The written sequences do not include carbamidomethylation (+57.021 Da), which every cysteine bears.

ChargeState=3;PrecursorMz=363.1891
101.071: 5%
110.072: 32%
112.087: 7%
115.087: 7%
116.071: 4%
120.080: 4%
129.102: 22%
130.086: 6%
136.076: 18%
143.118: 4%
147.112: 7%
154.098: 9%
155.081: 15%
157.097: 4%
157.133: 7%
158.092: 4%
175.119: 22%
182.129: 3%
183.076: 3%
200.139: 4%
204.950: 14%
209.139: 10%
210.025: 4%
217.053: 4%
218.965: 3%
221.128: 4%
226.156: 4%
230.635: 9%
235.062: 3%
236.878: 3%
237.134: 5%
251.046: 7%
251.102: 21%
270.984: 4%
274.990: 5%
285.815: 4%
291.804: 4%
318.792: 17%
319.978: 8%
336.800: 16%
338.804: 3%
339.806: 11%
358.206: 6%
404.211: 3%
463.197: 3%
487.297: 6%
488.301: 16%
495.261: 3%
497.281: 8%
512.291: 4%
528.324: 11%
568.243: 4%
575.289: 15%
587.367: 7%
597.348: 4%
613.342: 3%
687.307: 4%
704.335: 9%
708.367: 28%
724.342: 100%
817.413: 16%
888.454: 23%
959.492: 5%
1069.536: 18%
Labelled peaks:
888.454 → y7
175.119 → y1
817.413 → y6
575.289 → y4
230.635 → y3++
704.335 → y5
112.087 → Imm-R-NH3
959.492 → y8
101.071 → a1
158.092 → y1-NH3
687.307 → y5-NH3
183.076 → b2-NH3
495.261 → b5-H2O
Best hit: QAALEDRER
Chance of being right: 99%
Share of listed intensity explained: 19%; Neutral mass: 1086.545 Da; Order not fixed by the main ion series: R7-E8

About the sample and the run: Protein cleavage by trypsin. These spectra were measured on Orbitrap Fusion. The peak lists were processed by MaxQuant, which moves fragments of known charge to their 1+ m/z.